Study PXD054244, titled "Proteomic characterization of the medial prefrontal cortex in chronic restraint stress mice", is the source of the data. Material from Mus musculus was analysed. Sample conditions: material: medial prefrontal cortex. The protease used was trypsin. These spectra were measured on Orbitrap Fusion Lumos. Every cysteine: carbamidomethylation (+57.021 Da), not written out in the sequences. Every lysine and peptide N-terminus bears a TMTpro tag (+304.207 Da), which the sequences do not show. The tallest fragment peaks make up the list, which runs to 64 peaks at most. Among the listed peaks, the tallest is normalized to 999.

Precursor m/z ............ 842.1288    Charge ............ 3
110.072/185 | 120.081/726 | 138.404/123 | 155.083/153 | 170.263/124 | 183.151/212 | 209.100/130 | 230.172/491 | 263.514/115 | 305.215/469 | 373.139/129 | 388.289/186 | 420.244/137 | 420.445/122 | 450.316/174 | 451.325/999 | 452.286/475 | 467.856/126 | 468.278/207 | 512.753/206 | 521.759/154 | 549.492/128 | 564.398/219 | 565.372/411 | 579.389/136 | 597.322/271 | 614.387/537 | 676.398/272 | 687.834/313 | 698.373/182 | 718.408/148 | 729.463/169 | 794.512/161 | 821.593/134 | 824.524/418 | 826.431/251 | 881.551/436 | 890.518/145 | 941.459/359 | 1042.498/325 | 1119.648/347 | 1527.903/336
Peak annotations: y(1) +K at 451.325, y(2) +Y at 614.387, y(4) +PL at 824.524, y(5) +G at 881.551, b(1) +Y at 468.278, b(2) +E at 597.322, b(3) +T at 698.373, b(4) +Q at 826.431, b(5) +D at 941.459, b(6) +T at 1042.498, int(GP) at 155.083, immonium F at 120.081, tag ion at 305.215
Call: YETQDTFNAGIVGPLYK
Probability: 0.99
Alternative assignments: none
Molecular formula: C104[13C]14H180N22[15N]4O34
Calculated monoisotopic mass: 2523.3506 Da
Error: +5.5 ppm
Intensity explained: 47%
Protein: Prominin-1 (Prom1, O54990)
Protein positions: 41-57
Taxon: Mus musculus
Neutral mass: 2523.365 Da